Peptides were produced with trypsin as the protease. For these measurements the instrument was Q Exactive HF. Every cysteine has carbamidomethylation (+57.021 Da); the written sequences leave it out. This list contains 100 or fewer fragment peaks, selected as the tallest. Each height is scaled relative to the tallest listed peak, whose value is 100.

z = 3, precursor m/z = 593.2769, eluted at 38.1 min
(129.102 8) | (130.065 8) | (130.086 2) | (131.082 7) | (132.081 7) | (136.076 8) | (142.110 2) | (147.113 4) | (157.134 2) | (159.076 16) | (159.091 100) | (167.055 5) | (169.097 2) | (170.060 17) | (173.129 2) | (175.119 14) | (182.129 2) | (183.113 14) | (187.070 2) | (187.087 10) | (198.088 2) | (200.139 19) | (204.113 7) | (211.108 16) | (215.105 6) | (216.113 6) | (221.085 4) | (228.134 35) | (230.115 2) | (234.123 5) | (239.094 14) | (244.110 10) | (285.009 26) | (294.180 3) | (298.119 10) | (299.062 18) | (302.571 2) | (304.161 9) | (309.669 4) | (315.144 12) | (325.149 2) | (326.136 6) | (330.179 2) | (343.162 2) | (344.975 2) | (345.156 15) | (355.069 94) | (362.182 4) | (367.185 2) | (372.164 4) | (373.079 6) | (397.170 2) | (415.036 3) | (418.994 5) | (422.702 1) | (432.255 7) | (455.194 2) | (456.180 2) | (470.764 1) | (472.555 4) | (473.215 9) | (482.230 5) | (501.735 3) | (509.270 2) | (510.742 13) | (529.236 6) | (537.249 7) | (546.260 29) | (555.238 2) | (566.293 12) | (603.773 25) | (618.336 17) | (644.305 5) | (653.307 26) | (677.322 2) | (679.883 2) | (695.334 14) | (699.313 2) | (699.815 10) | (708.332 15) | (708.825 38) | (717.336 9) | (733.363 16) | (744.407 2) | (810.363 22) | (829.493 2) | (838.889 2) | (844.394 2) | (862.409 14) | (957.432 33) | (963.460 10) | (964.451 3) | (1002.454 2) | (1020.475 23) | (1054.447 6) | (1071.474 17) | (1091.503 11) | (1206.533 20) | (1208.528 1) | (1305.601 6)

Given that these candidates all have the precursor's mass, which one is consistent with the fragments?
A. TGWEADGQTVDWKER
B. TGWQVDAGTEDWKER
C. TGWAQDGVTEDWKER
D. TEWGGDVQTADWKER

B.

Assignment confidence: 99%
Annotated peaks: 175.119 = y1, 304.161 = y2, 432.255 = y3, 618.336 = y4, 309.669 = y4(2+), 733.363 = y5, 367.185 = y5(2+), 862.409 = y6, 963.460 = y7, 482.230 = y7(2+), 1020.475 = y8, 510.742 = y8(2+), 1091.503 = y9, 546.260 = y9(2+), 1206.533 = y10, 603.773 = y10(2+), 1305.601 = y11, 653.307 = y11(2+), 717.336 = y12(2+), 838.889 = y14(2+), 159.076 = b2, 345.156 = b3, 473.215 = b4, 844.394 = y6-H2O, 422.702 = y6-H2O(2+), 1002.454 = y8-H2O, 501.735 = y8-H2O(2+), 537.249 = y9-H2O(2+), 644.305 = y11-H2O(2+), 708.332 = y12-H2O(2+), 708.825 = y12-NH3(2+), 131.082 = a2, 187.070 = DA internal, 200.139 = QV-CO internal, 215.105 = VD internal, 216.113 = GW-CO internal, 228.134 = QV internal, 230.115 = AGT internal, 244.110 = GW internal, 315.144 = WQ internal, 343.162 = QVD internal, 372.164 = GWQ internal, 529.236 = WQVD internal, 159.091 = immonium W